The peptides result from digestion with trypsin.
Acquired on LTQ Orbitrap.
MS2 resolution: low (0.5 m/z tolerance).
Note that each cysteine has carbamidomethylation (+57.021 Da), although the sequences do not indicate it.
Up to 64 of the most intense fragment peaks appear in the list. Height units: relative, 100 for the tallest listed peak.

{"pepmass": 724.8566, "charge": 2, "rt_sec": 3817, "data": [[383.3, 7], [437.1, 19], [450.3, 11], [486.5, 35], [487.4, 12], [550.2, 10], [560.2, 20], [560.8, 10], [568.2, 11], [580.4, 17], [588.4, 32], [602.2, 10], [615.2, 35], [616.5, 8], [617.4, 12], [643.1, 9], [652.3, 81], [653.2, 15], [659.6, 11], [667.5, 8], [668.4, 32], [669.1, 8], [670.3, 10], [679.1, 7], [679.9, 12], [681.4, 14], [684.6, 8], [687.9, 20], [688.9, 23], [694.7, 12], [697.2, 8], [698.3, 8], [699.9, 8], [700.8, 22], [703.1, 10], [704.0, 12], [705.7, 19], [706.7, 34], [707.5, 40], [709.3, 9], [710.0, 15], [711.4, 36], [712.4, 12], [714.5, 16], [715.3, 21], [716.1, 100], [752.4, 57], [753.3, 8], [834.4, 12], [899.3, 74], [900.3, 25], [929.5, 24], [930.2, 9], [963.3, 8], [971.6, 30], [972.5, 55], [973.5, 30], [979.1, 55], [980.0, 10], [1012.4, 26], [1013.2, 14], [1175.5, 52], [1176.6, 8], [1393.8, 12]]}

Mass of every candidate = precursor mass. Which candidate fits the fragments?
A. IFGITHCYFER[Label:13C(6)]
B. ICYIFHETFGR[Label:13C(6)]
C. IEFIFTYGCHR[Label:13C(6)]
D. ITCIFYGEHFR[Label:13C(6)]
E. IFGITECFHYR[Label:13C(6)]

Chosen: B (ICYIFHETFGR[Label:13C(6)]). Matched b and y ion counts: 2 for A, 14 for B, 3 for C, 3 for D and 1 for E.

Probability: 99%
Ion assignments: 615.2 -> y5, 752.4 -> y6, 899.3 -> y7, 450.3 -> y7++, 1012.4 -> y8, 1175.5 -> y9, 588.4 -> y9++, 668.4 -> y10++, 437.1 -> b3, 550.2 -> b4, 697.2 -> b5, 834.4 -> b6, 963.3 -> b7, 716.1 -> precursor-H2O++, 753.3 -> y6 M+1, 900.3 -> y7 M+1, 1176.6 -> y9 M+1